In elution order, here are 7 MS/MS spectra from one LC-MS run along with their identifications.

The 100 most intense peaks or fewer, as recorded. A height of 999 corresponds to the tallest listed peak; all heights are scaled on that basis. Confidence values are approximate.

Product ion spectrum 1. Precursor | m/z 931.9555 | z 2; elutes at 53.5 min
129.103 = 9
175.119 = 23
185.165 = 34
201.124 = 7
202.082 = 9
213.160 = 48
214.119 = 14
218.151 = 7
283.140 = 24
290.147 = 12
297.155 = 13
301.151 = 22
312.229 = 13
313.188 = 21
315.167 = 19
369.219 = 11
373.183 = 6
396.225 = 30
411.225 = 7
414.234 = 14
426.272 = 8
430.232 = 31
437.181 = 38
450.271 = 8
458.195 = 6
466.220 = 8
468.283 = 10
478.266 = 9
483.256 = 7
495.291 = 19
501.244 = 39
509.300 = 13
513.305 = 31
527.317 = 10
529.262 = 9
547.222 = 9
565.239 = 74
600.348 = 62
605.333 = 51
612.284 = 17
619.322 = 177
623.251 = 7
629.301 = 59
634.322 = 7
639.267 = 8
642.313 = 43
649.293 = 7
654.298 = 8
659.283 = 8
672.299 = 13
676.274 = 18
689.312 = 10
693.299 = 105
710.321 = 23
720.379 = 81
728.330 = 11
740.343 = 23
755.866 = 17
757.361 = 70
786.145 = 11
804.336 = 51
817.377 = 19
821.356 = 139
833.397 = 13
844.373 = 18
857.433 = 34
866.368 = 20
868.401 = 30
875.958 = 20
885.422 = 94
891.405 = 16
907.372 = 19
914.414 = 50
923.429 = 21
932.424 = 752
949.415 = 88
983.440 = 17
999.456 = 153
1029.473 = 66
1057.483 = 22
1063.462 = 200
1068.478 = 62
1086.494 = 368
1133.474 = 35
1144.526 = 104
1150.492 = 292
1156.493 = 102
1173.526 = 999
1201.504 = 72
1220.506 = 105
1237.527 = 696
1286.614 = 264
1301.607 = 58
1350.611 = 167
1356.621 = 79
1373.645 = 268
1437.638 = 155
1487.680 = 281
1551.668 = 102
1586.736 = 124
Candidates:
#1 LVVNSLSSNQQQQM[Oxidation]DR [very strong]
Formula: C74H127N25O29S
Share of listed intensity explained: 68%
Assigned peaks: 175.119 -> y1; 185.165 -> a2; 213.160 -> b2; 283.140 -> internal VNS-H2O; 290.147 -> y2; 297.155 -> internal NSL-H2O; 301.151 -> internal VNS; 312.229 -> b3; 313.188 -> internal VVN; 315.167 -> internal NSL; 373.183 -> y3-CH4SO; 414.234 -> internal VNSL; 426.272 -> b4; 437.181 -> y3; 495.291 -> b5-H2O; 501.244 -> y4-CH4SO; 513.305 -> b5; 565.239 -> y4; 629.301 -> y5-CH4SO; 676.274 -> y5-NH3; 693.299 -> y5; 710.321 -> y12-H2O++; 757.361 -> y6-CH4SO; 804.336 -> y6-NH3; 821.356 -> y6; 885.422 -> y7-CH4SO; 949.415 -> y7; 999.456 -> y8-CH4SO; 1063.462 -> y8; 1086.494 -> y9-CH4SO; 1133.474 -> y9-NH3; 1150.492 -> y9; 1173.526 -> y10-CH4SO; 1220.506 -> y10-NH3; 1237.527 -> y10; 1286.614 -> y11-CH4SO; 1350.611 -> y11; 1373.645 -> y12-CH4SO; 1437.638 -> y12; 1487.680 -> y13-CH4SO; 1551.668 -> y13

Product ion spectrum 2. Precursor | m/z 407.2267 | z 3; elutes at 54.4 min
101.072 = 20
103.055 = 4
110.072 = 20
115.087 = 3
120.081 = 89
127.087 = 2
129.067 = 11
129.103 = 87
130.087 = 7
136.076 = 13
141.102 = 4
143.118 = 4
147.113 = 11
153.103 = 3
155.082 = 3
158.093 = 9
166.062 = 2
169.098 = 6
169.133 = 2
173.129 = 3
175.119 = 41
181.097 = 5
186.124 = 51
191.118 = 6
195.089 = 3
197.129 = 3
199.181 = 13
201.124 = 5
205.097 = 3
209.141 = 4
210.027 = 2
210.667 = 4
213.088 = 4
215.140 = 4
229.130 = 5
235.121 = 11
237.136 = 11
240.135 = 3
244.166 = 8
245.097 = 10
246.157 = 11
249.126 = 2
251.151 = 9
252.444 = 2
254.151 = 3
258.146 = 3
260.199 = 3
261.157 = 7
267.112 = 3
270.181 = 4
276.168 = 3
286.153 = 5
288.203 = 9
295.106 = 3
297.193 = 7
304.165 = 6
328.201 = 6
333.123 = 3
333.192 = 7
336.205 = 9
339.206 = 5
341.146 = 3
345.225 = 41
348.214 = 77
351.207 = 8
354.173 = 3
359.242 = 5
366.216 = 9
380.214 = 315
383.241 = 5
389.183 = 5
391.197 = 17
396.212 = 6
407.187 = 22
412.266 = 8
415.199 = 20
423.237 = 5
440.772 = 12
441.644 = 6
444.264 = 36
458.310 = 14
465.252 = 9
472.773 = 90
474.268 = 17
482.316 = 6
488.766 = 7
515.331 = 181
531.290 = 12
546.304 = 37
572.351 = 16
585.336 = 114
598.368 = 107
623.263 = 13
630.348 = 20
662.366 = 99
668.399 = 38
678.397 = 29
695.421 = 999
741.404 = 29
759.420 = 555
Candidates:
#1 GAFGKPM[Oxidation]GLVAR [very strong]
Formula: C54H90N16O14S
Share of listed intensity explained: 79%
Assigned peaks: 101.072 -> a2; 120.081 -> immonium F; 129.067 -> b2; 158.093 -> y1-NH3; 175.119 -> y1; 186.124 -> internal GK; 205.097 -> internal FG; 229.130 -> y2-NH3; 245.097 -> internal PM[Oxidation]; 246.157 -> y2; 270.181 -> internal GLV; 328.201 -> y3-NH3; 333.192 -> internal FGK; 345.225 -> y3; 348.214 -> y7-CH4SO++; 380.214 -> y7++; 415.199 -> internal PM[Oxidation]GL; 440.772 -> y9-CH4SO++; 444.264 -> y8++; 458.310 -> y4; 472.773 -> y9++; 515.331 -> y5; 546.304 -> y10++; 598.368 -> y6-CH4SO; 662.366 -> y6; 695.421 -> y7-CH4SO; 759.420 -> y7

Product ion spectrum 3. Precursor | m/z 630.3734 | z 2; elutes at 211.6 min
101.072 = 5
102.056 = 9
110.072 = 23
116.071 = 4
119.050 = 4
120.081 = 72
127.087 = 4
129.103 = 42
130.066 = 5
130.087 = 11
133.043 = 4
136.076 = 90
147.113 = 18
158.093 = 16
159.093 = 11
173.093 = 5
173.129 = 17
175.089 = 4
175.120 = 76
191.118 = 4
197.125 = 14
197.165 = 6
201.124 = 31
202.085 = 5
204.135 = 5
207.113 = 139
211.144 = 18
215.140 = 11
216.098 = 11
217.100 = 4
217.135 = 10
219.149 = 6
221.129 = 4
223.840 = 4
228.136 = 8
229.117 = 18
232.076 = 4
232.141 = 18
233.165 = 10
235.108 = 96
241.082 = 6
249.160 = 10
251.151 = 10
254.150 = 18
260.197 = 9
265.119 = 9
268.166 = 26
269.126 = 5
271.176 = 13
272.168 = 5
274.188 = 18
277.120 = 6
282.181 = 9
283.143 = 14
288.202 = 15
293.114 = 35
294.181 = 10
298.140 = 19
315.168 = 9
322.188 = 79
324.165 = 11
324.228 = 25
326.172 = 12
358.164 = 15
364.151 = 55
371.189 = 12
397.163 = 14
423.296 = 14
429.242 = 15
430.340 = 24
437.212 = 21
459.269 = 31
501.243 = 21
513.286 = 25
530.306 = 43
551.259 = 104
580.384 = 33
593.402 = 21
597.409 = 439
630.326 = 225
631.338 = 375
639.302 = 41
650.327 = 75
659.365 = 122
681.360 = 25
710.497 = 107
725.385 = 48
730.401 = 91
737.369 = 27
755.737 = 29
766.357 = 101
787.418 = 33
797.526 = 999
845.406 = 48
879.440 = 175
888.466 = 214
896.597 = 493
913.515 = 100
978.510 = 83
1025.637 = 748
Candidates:
#1 AYEVSLPLLVR [very strong]
Formula: C59H98N14O16
Share of listed intensity explained: 56%
Assigned peaks: 102.056 -> immonium E; 136.076 -> immonium Y; 158.093 -> y1-NH3; 173.129 -> internal SL-CO; 175.120 -> y1; 201.124 -> internal SL; 207.113 -> a2; 211.144 -> internal LP; 229.117 -> internal EV; 235.108 -> b2; 265.119 -> internal YE-CO; 274.188 -> y2; 293.114 -> internal YE; 324.228 -> internal LPL; 364.151 -> b3; 423.296 -> internal PLLV; 580.384 -> y5-NH3; 597.409 -> y5; 710.497 -> y6; 797.526 -> y7; 896.597 -> y8; 1025.637 -> y9

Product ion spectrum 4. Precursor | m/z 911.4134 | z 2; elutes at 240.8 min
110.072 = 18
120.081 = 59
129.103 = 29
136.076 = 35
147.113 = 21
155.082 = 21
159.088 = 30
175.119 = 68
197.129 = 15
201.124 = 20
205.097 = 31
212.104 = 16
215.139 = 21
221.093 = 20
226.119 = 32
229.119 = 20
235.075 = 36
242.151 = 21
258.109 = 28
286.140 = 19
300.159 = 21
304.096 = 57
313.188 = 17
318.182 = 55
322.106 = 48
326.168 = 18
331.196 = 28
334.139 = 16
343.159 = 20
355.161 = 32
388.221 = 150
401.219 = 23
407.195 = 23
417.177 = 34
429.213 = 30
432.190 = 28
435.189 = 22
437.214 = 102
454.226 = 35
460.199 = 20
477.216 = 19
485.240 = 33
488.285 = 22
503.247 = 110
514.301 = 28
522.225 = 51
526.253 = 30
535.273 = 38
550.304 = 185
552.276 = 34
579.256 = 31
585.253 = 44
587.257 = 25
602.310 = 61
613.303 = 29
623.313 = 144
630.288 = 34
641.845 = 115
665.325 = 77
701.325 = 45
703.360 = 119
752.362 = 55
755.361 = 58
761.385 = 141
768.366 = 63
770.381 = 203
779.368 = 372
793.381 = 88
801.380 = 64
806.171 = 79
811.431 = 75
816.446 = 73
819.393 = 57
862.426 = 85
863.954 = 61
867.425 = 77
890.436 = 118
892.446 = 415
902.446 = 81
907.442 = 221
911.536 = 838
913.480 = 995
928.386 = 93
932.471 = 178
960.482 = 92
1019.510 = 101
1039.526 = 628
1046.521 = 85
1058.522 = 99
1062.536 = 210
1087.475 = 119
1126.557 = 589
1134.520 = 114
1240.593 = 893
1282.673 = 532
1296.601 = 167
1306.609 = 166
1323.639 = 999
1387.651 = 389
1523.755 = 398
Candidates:
#1 SM[Oxidation]SIM[Oxidation]NSFINDIFDR [very strong]
Formula: C77H120N20O27S2
Share of listed intensity explained: 40%
Assigned peaks: 120.081 -> immonium F; 175.119 -> y1; 235.075 -> b2; 258.109 -> b3-CH4SO; 304.096 -> b3-H2O; 322.106 -> b3; 343.159 -> internal IND; 407.195 -> a4; 417.177 -> b4-H2O; 435.189 -> b4; 437.214 -> y3; 550.304 -> y4; 665.325 -> y5; 779.368 -> y6; 892.446 -> y7; 1039.526 -> y8; 1126.557 -> y9; 1240.593 -> y10; 1323.639 -> y11-CH4SO; 1523.755 -> y13-CH4SO

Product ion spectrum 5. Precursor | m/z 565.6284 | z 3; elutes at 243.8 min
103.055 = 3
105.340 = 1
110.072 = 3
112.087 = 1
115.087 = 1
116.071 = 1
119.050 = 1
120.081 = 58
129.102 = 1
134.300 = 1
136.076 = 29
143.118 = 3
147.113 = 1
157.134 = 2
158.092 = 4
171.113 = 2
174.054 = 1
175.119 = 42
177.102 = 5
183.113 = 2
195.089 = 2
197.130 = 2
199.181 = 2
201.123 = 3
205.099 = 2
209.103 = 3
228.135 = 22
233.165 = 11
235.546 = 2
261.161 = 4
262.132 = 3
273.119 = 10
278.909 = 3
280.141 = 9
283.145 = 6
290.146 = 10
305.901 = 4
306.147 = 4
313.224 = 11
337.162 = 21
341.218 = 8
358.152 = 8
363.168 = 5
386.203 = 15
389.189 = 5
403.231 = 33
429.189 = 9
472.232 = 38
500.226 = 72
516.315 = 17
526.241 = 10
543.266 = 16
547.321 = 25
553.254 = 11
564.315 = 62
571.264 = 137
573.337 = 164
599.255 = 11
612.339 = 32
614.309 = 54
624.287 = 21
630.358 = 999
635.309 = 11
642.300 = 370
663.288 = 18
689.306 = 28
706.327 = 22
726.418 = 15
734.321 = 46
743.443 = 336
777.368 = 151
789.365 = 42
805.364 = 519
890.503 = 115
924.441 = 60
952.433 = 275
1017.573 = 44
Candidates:
#1 AAHGYAAYFLGGLLDR [very strong]
Formula: C79H115N21O21
Share of listed intensity explained: 90%
Assigned peaks: 110.072 -> immonium H; 112.087 -> immonium R-NH3; 115.087 -> a2; 120.081 -> immonium F; 136.076 -> immonium Y; 143.118 -> internal LG-CO; 158.092 -> y1-NH3; 171.113 -> internal LG; 175.119 -> y1; 195.089 -> internal HG; 209.103 -> internal AH; 228.135 -> internal LGG; 233.165 -> internal FL-CO; 261.161 -> internal FL; 262.132 -> b3-H2O; 273.119 -> y2-NH3; 280.141 -> b3; 290.146 -> y2; 306.147 -> internal YAA; 337.162 -> b4; 341.218 -> internal LGGL; 358.152 -> internal HGY; 363.168 -> internal GYAA; 386.203 -> y3-NH3; 403.231 -> y3; 429.189 -> internal AHGY; 472.232 -> a5; 500.226 -> b5; 516.315 -> y4; 543.266 -> a6; 553.254 -> b6-H2O; 571.264 -> b6; 573.337 -> y5; 614.309 -> a7; 624.287 -> b7-H2O; 630.358 -> y6; 642.300 -> b7; 726.418 -> y7-NH3; 743.443 -> y7; 777.368 -> a8; 805.364 -> b8; 890.503 -> y8; 924.441 -> a9; 952.433 -> b9

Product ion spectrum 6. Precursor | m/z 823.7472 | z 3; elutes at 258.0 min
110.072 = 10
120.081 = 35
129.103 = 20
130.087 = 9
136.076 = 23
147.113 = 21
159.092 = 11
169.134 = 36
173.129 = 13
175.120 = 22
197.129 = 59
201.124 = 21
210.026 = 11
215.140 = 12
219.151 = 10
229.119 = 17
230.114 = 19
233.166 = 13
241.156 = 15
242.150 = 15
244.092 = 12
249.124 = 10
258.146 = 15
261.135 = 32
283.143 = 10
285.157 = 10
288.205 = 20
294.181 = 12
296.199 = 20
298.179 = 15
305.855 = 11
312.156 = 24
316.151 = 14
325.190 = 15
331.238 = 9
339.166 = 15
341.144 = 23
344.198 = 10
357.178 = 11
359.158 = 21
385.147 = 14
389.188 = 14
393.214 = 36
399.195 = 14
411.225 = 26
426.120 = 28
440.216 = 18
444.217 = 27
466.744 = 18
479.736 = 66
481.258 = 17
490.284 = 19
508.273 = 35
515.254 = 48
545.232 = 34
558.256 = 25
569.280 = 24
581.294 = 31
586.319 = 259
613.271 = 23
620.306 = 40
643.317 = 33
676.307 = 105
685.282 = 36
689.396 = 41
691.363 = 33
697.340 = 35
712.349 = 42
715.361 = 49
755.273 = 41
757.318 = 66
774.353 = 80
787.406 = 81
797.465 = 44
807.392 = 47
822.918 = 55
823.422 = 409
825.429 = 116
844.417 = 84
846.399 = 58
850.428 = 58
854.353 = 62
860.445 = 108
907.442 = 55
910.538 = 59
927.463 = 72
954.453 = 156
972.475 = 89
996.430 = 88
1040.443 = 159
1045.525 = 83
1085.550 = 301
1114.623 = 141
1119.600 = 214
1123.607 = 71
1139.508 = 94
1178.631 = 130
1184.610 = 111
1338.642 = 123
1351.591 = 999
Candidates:
#1 TQEWSAAIAAANAVLQEEPENVK [very strong]
Formula: C107H169N29O38
Share of listed intensity explained: 24%
Assigned peaks: 129.103 -> y1-H2O; 130.087 -> y1-NH3; 147.113 -> y1; 159.092 -> immonium W; 230.114 -> b2; 285.157 -> internal NAV; 341.144 -> b3-H2O; 359.158 -> b3; 440.216 -> internal PENV; 545.232 -> b4; 586.319 -> y5; 685.282 -> b6-H2O; 697.340 -> y6-H2O; 712.349 -> y13-NH3++; 715.361 -> y6; 757.318 -> b7-NH3; 774.353 -> b7; 844.417 -> y7; 954.453 -> y8-H2O; 972.475 -> y8; 1085.550 -> y9; 1184.610 -> y10

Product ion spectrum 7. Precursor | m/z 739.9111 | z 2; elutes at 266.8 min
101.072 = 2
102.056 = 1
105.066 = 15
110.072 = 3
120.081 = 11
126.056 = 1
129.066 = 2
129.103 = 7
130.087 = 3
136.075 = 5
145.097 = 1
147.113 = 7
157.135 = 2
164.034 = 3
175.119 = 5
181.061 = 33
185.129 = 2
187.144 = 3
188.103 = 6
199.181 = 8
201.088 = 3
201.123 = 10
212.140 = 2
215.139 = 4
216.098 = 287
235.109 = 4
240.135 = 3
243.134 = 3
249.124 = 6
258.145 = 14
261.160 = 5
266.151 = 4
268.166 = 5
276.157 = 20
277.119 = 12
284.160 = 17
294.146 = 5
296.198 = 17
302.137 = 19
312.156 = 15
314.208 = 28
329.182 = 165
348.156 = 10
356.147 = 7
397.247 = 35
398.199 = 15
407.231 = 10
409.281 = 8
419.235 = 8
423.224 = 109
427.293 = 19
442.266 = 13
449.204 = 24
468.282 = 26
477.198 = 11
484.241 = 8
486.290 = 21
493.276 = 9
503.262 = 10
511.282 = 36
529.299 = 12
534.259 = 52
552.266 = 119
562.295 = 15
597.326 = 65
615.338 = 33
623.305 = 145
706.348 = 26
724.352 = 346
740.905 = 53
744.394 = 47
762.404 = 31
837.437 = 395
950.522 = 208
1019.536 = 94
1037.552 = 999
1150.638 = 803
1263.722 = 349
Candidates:
#1 SQIISLLTAEFEK [very strong]
Formula: C67H111N15O22
Share of listed intensity explained: 89%
Assigned peaks: 101.072 -> immonium Q; 102.056 -> immonium E; 120.081 -> immonium F; 129.103 -> y1-H2O; 130.087 -> y1-NH3; 147.113 -> y1; 187.144 -> internal LT-CO; 188.103 -> a2; 201.088 -> internal AE; 201.123 -> internal IS; 215.139 -> internal LT; 216.098 -> b2; 249.124 -> internal EF-CO; 258.145 -> y2-H2O; 276.157 -> y2; 277.119 -> internal EF; 296.198 -> internal IIS-H2O; 302.137 -> internal TAE; 312.156 -> b3-NH3; 314.208 -> internal IIS; 329.182 -> b3; 348.156 -> internal AEF; 423.224 -> y3; 427.293 -> internal IISL; 442.266 -> b4; 449.204 -> internal TAEF; 477.198 -> internal AEFE; 529.299 -> b5; 534.259 -> y4-H2O; 552.266 -> y4; 623.305 -> y5; 706.348 -> y6-H2O; 724.352 -> y6; 837.437 -> y7; 950.522 -> y8; 1019.536 -> y9-H2O; 1037.552 -> y9; 1150.638 -> y10; 1263.722 -> y11

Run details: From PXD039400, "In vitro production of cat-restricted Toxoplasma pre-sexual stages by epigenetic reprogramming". The study's record names Homo sapiens and Toxoplasma gondii RH. Sample details: strain: RH AP2XII-1 mAID / AP2XI-2 mAID; material: infected human foreskin fibroblast cells; genotype: AP2XII-1 and AP2XI-2 conditional double knockdown (auxin-inducible degron); treatment: indole-3-acetic acid (AP2 depletion); time: 48 h; medium: DMEM with 10% fetal bovine serum. The peptides come from proteins digested with trypsin. Data acquired on Q Exactive HF.